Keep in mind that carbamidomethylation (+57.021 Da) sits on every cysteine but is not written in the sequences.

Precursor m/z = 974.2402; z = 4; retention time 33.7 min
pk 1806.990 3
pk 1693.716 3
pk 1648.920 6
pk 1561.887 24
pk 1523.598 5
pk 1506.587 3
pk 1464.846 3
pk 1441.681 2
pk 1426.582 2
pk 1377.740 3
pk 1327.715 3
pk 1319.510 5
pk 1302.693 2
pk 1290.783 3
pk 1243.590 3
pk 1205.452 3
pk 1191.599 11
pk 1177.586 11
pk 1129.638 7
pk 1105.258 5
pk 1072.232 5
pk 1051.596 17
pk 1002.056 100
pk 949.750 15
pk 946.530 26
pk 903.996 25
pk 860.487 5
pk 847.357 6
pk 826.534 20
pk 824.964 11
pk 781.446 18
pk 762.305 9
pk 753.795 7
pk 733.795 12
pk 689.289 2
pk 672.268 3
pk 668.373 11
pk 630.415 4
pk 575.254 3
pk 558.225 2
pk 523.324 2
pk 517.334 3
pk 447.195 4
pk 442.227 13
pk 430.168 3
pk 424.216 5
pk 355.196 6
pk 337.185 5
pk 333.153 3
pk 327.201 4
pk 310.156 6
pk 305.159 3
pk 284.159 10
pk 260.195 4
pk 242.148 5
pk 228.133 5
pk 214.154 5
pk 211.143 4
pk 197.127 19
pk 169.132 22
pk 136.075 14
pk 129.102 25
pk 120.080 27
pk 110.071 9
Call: GAGFNQNN(deam)GAGSENFGLGVVPVSASPSSVEVHPVLEKLK (0.75) or GAGFNQNNGAGSEN(deam)FGLGVVPVSASPSSVEVHPVLEKLK (0.15)
These differ only in where the modification sits.
Protein: YTH domain-containing family protein 3 (YTHDF3, Q7Z739); Position in protein: 361-399; Observed mass: 3892.932 Da
Interpreted peaks (top candidate): 110.071 imm. H, 120.080 imm. F, 129.102 y1-H2O, 169.132 int(VP-CO), 197.127 int(VP), 228.133 int(GLG), 260.195 y2, 284.159 int(PVS), 305.159 a4, 327.201 int(GLGV), 333.153 b4, 355.196 int(PVSA), 430.168 b5-NH3, 442.227 int(PVSAS), 447.195 b5, 517.334 y4, 523.324 y9-NH3²⁺, 558.225 b6-NH3, 575.254 b6, 630.415 y5, 668.373 y19³⁺, 672.268 b7-NH3, 689.289 b7, 781.446 y14²⁺, 824.964 y15²⁺, 826.534 y7, 860.487 y16²⁺, 903.996 y17²⁺, 1002.056 y19²⁺, 1051.596 y20²⁺, 1129.638 y22²⁺, 1290.783 y11, 1319.510 b14, 1464.846 y13, 1506.587 b16-NH3, 1523.598 b16, 1561.887 y14, 1648.920 y15, 1693.716 b18, 1806.990 y17

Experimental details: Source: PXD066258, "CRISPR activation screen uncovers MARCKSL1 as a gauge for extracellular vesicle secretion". The analysed material came from Homo sapiens. The proteins were cleaved with trypsin. Fragmentation method: HCD.